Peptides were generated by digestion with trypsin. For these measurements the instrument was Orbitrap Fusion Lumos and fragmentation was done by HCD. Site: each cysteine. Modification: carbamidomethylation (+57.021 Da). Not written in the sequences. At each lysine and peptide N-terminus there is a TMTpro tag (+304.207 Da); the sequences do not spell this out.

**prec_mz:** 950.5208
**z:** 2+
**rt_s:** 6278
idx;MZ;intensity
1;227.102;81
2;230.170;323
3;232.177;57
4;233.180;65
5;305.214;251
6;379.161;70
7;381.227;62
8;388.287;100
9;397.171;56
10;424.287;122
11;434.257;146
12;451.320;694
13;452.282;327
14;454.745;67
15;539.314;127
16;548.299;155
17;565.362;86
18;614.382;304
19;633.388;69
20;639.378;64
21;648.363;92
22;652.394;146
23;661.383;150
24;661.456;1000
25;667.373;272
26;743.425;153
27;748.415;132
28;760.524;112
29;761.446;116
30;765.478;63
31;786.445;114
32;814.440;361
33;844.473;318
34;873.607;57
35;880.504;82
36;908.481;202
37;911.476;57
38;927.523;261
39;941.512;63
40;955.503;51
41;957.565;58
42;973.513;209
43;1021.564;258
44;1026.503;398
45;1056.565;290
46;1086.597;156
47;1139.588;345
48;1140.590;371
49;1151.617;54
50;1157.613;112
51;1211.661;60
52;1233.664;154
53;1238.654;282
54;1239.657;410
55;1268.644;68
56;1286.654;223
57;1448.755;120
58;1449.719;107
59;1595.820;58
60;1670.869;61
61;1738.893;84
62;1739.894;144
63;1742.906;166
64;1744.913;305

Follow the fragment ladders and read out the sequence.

A precursor at m/z 950.5208 with charge 2+ means a neutral mass of 1899.027 Da.

Beginning at water plus a proton (19.018), read the y ions from the C-terminus:
y1 451.320: +432.302 = K(+304.21)
y2 614.382: +163.062 = Y
y3 743.425: +129.043 = E
y4 844.473: +101.048 = T
y5 973.513: +129.040 = E
y6 1086.597: +113.084 = L/I
y7 1233.664: +147.067 = F
y9 1448.755: +215.091 = tentatively N + T, or Q + S, order unknown
MH+ - last y ion: 451.28 = F with the terminal +304.21

b series, read from the N-terminus, starting from a proton (1.007):
b1 452.282: +451.275 = F with the terminal +304.21
b2 539.314: +87.032 = S
b3 667.373: +128.059 = Q
b4 814.440: +147.067 = F
b5 927.523: +113.083 = L/I
b6 1056.565: +129.042 = E
b7 1157.613: +101.048 = T
b8 1286.654: +129.041 = E
b9 1449.719: +163.065 = Y
End of the b ladder to MH+ - H2O: 432.30 = K(+304.21)

FSQFLETEYK, calculated mass 1899.028 Da, is the peptide that was matched. The mass differences alone cannot distinguish L from I.

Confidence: high
Labelled peaks:
451.320,y1
614.382,y2
743.425,y3
844.473,y4
973.513,y5
1086.597,y6
1233.664,y7
1448.755,y9
452.282,b1
539.314,b2
667.373,b3
814.440,b4
927.523,b5
1056.565,b6
1157.613,b7
1286.654,b8
1449.719,b9
955.503,y5-H2O
1140.590,b7-NH3
1268.644,b8-H2O
424.287,a1
639.378,a3
786.445,a4
941.512,parent-H2O^2+
305.214,whole tag
Likely interfering peptide: ENLSYDLVPLK, charge 2, m/z 950.06; its peaks: b2 548.299, b3 661.383, y3 661.456, b4 748.415, y4 760.524, y5 873.607, b5 911.476, b6 1026.503, b7 1139.588, b8 1238.654